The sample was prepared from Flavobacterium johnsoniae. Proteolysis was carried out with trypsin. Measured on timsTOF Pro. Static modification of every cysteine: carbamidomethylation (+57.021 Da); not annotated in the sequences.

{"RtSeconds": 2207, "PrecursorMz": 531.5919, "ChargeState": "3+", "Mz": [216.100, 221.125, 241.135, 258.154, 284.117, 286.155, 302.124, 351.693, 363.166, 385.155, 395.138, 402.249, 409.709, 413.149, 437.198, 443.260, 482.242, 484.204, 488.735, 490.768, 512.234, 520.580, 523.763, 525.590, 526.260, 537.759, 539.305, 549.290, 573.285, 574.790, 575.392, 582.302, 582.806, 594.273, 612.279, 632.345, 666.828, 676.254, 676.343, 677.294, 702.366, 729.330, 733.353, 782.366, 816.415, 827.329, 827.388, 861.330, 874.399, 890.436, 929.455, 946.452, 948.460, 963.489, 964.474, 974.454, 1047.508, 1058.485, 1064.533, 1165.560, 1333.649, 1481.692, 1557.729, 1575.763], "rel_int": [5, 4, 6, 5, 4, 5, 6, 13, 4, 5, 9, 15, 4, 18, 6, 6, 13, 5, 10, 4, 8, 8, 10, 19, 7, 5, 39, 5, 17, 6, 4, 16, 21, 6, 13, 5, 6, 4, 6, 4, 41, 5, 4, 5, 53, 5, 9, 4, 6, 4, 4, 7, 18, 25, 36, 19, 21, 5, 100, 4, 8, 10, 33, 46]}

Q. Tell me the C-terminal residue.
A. Arginine, R.

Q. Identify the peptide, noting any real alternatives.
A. QDWVTFNYHNLR - 0.99

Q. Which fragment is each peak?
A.
- 402.25: y3 +NLR
- 539.31: y4 +H
- 702.37: y5 +Y
- 351.69: y5++
- 816.42: y6 +N
- 963.49: y7 +F
- 482.24: y7++
- 1064.53: y8 +T
- 582.30: y9++ +V
- 946.45: y7-NH3
- 1047.51: y8-NH3
- 523.76: y8-H2O++
- 573.29: y9-H2O++
- 666.83: y10-NH3++
- 413.15: b3-NH3
- 612.28: b5-H2O
- 216.10: a2
- 525.59: parent-H2O+++
- 286.16: int(WV)
- 363.17: int(TFN)
- 582.81: y9++ isotope

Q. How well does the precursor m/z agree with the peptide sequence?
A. Computed m/z 531.5917, giving +0.4 ppm error.

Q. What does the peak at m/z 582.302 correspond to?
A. The peak at m/z 582.302 belongs to y9++, i.e. the last 9 residues (VTFNYHNLR), charge 2+.

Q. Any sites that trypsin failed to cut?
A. Zero.

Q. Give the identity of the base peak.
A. The peak at m/z 1064.533 comes from y8, that is, the last 8 residues (TFNYHNLR), charge 1+.